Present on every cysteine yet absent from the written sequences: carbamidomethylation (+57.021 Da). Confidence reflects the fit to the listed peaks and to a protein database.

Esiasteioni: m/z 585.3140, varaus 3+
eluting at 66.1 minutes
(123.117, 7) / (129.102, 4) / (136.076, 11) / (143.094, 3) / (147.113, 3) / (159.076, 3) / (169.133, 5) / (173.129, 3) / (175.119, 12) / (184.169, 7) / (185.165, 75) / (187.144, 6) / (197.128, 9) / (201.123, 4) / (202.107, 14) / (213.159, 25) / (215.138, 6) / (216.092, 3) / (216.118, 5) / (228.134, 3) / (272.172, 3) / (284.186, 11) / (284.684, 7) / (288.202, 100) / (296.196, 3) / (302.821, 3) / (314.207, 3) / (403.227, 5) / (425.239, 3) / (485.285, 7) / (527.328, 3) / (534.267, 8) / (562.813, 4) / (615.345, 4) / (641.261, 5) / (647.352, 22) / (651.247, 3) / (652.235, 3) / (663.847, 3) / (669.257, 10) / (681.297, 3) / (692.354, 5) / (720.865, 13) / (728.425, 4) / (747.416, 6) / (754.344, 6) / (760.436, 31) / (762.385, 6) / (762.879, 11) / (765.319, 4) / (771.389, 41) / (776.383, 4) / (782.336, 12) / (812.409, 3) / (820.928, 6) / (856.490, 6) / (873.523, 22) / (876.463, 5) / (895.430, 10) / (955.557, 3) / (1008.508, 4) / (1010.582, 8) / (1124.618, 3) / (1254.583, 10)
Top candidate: IVTGGSDNHLILMDLR, probability 99%
Molecular formula: C75H128N22O24S
Calculated mass: 1752.9193 Da
Precursor error: +0.5 ppm
Explained intensity: 66%
Backbone bonds with an ion: 14 of 15
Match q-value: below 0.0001
From protein: Serine hydroxymethyltransferase, cytosolic (Shmt1, P50431)
Position in protein: 343-358
Organism: Mus musculus
Precursor neutral mass: 1752.920 Da
Peaks accounted for: 159.076 = internal TG | 173.129 = internal VT-CO | 175.119 = y_1+ | 185.165 = a_2+ | 201.123 = internal VT | 213.159 = b_2+ | 288.202 = y_2+ | 296.196 = b_3-H2O+ | 314.207 = b_3+ | 403.227 = y_3+ | 534.267 = y_4+ | 562.813 = y_9++ | 647.352 = y_5+ | 663.847 = y_11++ | 692.354 = y_12++ | 720.865 = y_13++ | 760.436 = y_6+ | 762.385 = y_14-H2O++ | 762.879 = y_14-NH3++ | 771.389 = y_14++ | 812.409 = y_15-NH3++ | 820.928 = y_15++ | 856.490 = y_7-NH3+ | 873.523 = y_7+ | 1010.582 = y_8+ | 1124.618 = y_9+

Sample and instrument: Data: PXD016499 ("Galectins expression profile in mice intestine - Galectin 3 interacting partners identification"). The sample originates from Mus musculus. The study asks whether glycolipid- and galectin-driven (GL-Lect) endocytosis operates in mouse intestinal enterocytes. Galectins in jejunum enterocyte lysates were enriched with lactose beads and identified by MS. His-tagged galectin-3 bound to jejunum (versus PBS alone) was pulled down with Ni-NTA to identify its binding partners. Experimental condition: strain: C57BL/6; material: jejunum enterocytes. The proteins had been digested by trypsin. How were the ions fragmented? By HCD.